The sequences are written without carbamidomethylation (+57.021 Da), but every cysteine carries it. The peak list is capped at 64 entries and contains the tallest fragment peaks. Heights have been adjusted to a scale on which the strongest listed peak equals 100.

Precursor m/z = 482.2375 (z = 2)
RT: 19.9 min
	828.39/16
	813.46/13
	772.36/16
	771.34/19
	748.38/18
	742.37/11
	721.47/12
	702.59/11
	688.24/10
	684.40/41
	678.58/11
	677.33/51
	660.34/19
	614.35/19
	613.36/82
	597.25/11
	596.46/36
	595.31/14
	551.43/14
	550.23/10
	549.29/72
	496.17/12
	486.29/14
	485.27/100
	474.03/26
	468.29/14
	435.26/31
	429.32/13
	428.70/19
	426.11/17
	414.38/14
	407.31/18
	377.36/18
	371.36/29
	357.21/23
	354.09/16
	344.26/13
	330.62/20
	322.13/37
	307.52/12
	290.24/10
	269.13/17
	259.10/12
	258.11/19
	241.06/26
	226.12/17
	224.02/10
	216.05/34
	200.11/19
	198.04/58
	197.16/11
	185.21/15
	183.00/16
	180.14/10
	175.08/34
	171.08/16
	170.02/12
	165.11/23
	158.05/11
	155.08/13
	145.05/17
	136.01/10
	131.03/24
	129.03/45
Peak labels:
- 129.03: b_2
- 158.05: y_1-17
- 175.08: y_1
- 198.04: b_3-18
- 216.05: b_3
- 269.13: b_4-18
- 322.13: y_2
- 435.26: y_3
- 549.29: y_4
- 550.23: y_4 M+1
- 677.33: y_5
- 748.38: y_6
- 771.34: b_8-18
Ranked matches: {"AGSAQNLM[Oxidation]R": "secure, 99%"}
PTMs: oxidation on M8
Molecular formula: C37H66N14O14S
Calculated mass: 962.4604 Da
Precursor mass error: +0.1 ppm
Bonds covered: 7 of 8
Protein's organism: Mycolicibacterium smegmatis
Measured neutral mass: 962.460 Da
Stretches of unproven order: A1-G2

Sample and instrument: The sample under study is from Mycolicibacterium smegmatis. Sample details: material: whole cells; medium: Middlebrook 7H9; time: mid-exponential phase (OD600 0.8); genotype: nagA deletion mutant. Protease used: trypsin. Mass spectrometer: Orbitrap Fusion. Low-resolution MS/MS; allow 0.5 m/z on fragment masses.